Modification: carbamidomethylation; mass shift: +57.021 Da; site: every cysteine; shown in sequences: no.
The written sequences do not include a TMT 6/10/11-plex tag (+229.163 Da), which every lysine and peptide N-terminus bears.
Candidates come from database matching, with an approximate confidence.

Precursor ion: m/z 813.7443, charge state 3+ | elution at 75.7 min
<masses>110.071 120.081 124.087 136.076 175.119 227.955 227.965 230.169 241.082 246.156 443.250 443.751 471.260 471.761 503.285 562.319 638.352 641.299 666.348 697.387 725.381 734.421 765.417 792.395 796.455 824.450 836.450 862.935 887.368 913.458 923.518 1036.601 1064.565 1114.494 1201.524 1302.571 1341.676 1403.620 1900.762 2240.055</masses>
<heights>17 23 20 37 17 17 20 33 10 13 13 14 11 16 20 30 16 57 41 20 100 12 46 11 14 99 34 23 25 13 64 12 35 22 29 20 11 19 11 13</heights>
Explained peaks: 725.381 = b4, 824.450 = b5, 923.518 = b6, 641.299 = y5, 136.076 = imm(Y), 230.169 = cleaved tag, 562.319 = b3, 1201.524 = y11, 887.368 = y7, 120.081 = imm(F), 1114.494 = y10, 697.387 = a4, 1302.571 = y12, 1403.620 = y13, 175.119 = y1, 110.071 = imm(H), 796.455 = a5, 246.156 = y2, 1036.601 = b7
First choice: QFGYVVLTTSGGIMDHEEAR
Reliability: 0.99
Mods: only the fixed ones | Chemical formula: C104[13C]4H168N27[15N]O34S | Error: +0.3 ppm | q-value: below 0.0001 | Measured neutral mass: 2438.211 Da | Order not fixed by the main ion series: Q1-G3, G11-I13, M14-D15, H16-E18

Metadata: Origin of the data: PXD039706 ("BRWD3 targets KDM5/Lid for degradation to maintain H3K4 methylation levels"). Origin (species): Drosophila melanogaster. Sample conditions: material: embryos; time: 18-24 h after egg laying; extract: anti-HA immunoprecipitation; mixed conditions: BRWD3-HA IP and Oregon-R control IP, 3 replicates each. The proteins were cleaved with trypsin. Fragmentation: HCD; instrument: Orbitrap Fusion.